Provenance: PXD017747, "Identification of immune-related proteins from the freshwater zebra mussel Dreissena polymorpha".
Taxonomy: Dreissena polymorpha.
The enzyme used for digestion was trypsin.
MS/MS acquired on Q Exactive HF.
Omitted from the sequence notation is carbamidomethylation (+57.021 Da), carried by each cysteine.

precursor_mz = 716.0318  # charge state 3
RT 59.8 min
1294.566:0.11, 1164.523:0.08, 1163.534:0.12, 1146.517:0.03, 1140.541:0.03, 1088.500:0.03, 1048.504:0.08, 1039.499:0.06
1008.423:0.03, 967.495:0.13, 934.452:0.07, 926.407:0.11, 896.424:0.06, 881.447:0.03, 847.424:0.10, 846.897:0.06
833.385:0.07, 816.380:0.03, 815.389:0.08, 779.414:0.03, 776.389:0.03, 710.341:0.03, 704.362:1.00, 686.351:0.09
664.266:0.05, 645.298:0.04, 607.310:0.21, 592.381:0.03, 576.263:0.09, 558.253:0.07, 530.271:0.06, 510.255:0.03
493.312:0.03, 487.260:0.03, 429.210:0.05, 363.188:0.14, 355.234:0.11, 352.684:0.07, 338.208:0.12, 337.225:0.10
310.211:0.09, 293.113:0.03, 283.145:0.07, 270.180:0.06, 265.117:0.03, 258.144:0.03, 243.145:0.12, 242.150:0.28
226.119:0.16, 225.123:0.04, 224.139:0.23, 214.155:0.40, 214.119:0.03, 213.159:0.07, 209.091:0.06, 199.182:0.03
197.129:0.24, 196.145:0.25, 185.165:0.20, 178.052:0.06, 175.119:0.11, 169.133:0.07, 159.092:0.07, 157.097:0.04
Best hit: QLIVGVNKMDNTEPPFSEK - almost certain
PTMs: none | Molecular formula: C94H152N24O31S | Monoisotopic mass: 2145.0776 Da | Precursor mass error: -1.9 ppm | Backbone bonds with an ion: 11 of 18 | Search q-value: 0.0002 | Measured neutral mass: 2145.074 Da | Stretches of unproven order: Q1-L2, G5-K8, T12-E13, S17-K19
Peak identities:
* 157.097 = VG internal
* 185.165 = IV-CO internal
* 213.159 = IV internal
* 214.119 = VN internal
* 214.155 = a2
* 224.139 = b2-H2O
* 225.123 = b2-NH3
* 242.150 = b2
* 243.145 = NK internal
* 258.144 = y2-H2O
* 270.180 = IVG internal
* 337.225 = b3-H2O
* 338.208 = b3-NH3
* 352.684 = y6 2+
* 355.234 = b3
* 363.188 = y3
* 493.312 = b5-H2O
* 510.255 = y4
* 558.253 = PPFSE internal
* 592.381 = b6-H2O
* 607.310 = y5
* 686.351 = y6-H2O
* 704.362 = y6
* 815.389 = y7-H2O
* 816.380 = y7-NH3
* 846.897 = y15 2+
* 896.424 = y16 2+
* 934.452 = y8
* 1048.504 = y9
* 1163.534 = y10
* 1294.566 = y11